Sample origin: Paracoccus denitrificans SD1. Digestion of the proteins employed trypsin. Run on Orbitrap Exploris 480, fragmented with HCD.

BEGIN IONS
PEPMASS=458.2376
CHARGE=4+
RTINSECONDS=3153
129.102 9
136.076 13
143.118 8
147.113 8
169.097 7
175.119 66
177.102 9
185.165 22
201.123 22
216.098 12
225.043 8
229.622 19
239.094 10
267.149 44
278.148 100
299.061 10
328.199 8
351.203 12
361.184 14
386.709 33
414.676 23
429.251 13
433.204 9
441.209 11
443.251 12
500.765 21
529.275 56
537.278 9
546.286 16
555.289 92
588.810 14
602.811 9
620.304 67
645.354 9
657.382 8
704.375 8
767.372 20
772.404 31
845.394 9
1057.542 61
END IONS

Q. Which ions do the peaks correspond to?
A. 175.119 -> y1; 361.184 -> y3; 229.622 -> y4(2+); 555.289 -> y5; 278.148 -> y5(2+); 657.382 -> b6; 772.404 -> b7; 386.709 -> b7(2+); 443.251 -> b8(2+); 500.765 -> b9(2+); 1057.542 -> b10; 529.275 -> b10(2+); 602.811 -> b11(2+); 441.209 -> y4-NH3; 537.278 -> y5-H2O; 185.165 -> a2; 169.097 -> internal AP

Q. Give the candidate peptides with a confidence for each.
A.
1. VIHHGIDIDGFAPPADR - high

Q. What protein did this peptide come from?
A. Glycosyl transferase, group 1 (Pden_2773, A1B5R3), residues 135 to 151.

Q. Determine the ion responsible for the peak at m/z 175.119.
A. At m/z 175.119 the ion is y1, which denotes the last residue (R), charge 1+.

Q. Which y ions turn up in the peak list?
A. y1, y3, y4 and y5.

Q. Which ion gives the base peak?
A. The identity of the m/z 278.148 peak is y5(2+): the last 5 residues (PPADR), charge 2+.